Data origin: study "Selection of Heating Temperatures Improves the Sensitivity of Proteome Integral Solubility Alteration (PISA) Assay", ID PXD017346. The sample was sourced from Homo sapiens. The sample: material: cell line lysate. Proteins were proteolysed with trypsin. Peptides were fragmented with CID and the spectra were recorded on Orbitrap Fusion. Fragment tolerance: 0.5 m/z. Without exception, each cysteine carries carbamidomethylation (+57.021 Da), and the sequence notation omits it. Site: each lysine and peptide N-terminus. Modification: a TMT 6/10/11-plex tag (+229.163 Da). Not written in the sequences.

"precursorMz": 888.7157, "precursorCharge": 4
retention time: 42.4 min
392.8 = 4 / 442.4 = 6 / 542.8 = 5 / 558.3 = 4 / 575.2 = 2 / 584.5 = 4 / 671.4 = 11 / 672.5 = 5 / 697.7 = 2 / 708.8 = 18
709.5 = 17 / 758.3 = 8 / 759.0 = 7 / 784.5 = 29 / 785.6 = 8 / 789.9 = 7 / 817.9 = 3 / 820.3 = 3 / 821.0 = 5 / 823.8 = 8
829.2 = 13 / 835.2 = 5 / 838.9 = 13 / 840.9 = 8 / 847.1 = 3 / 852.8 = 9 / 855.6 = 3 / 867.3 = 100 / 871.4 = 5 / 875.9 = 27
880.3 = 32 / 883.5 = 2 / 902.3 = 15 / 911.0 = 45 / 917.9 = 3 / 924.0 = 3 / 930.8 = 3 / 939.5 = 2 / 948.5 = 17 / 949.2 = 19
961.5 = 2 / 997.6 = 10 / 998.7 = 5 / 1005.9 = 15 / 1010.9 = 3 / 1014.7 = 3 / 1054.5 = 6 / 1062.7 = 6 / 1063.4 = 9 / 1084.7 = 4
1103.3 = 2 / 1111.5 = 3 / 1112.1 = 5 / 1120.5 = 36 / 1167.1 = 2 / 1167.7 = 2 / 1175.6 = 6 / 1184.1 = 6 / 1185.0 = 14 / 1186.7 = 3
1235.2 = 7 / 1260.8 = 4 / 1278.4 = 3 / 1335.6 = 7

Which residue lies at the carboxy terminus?
Lysine, written K.

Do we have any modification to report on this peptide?
None.

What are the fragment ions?
y11^2 (758.3), y12^2 (838.9), y13^2 (867.3), y14^2 (948.5), y15^2 (1005.9), y16^2 (1062.7), y17^2 (1120.5), y18^2 (1184.1), y19^3 (823.8), y20^2 (1278.4), y20^3 (852.8), b3 (558.3), b4 (671.4), b5 (784.5), b6 (883.5), b7 (997.6), b8 (1084.7), b13^2 (829.2), b14^2 (911.0), b9-H2O (1167.7), y16^3 or y10^2 (708.8), b4 isotope (672.5), b5 isotope (785.6), b7 isotope (998.7)

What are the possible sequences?
SQLLLVNSTQDNNYGCVPLLEDSETRK
Estimated confidence: firm, 99%

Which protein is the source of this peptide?
TRAF family member-associated NF-kappa-B activator (TANK, Q92844), residues 60 to 86.

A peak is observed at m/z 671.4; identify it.
The ion at m/z 671.4 is b4, corresponding to the first 4 residues (SQLL), charge 1+.

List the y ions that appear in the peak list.
y11, y12, y13, y14, y15, y16, y17, y18, y19 and y20.

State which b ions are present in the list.
b3, b4, b5, b6, b7, b8, b13 and b14.